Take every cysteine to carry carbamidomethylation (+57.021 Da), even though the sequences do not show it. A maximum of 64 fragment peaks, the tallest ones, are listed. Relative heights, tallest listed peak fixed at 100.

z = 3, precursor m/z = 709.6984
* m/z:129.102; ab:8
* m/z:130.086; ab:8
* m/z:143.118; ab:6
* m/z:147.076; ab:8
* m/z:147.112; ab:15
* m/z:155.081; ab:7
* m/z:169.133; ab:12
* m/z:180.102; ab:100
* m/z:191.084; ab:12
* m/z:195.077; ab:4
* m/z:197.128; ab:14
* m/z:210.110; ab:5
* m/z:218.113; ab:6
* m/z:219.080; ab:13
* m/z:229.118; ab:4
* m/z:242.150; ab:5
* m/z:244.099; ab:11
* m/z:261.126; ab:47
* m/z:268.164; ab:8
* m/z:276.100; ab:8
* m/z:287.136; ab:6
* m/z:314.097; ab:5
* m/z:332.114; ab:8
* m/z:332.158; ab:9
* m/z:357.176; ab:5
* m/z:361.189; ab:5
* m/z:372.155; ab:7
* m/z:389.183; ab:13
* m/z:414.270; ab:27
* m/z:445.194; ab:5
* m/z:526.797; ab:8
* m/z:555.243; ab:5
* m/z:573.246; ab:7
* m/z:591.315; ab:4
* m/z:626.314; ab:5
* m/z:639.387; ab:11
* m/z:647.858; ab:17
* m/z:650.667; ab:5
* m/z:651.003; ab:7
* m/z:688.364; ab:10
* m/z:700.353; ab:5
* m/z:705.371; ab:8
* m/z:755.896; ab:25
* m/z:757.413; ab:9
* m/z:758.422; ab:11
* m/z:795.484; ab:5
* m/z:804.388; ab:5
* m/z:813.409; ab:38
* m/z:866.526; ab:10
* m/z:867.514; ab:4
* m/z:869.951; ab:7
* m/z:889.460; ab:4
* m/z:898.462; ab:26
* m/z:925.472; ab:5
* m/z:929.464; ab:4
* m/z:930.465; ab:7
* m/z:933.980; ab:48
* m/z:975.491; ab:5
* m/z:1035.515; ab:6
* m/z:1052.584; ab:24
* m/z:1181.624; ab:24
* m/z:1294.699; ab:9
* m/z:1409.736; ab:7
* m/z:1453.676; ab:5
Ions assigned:
y1: 147.112
y4: 414.270
y6: 639.387
y7: 795.484
y8: 866.526
y10: 1052.584
y10(2+): 526.797
y11: 1181.624
y11(2+): 591.315
y12: 1294.699
y12(2+): 647.858
y13: 1409.736
y13(2+): 705.371
y14(2+): 755.896
y15(2+): 813.409
y16(2+): 869.951
y17(2+): 898.462
y18(2+): 933.980
b2: 261.126
b4: 389.183
y1-H2O: 129.102
y1-NH3: 130.086
y17-H2O(2+): 889.460
y18-NH3(2+): 925.472
b2-CH4SO: 197.128
b3-CH4SO: 268.164
a4: 361.189
prec-CH4SO(3+): 688.364
int PG: 155.081
int M[+15.9949]A-CO: 191.084
int M[+15.9949]A: 219.080
int ID: 229.118
int AGI: 242.150
int M[+15.9949]AG: 276.100
int AGID: 357.176
int IDTD: 445.194
Rank 1: IM[+15.9949]AGIDTDIEGEARPQPGIK (0.99)
Mods: oxidation on M2 | Calculated mass: 2126.0678 Da | Precursor mass error: +2.6 ppm | Intensity explained: 64% | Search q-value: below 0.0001

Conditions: The protease used was trypsin. Acquisition: HCD on Q Exactive.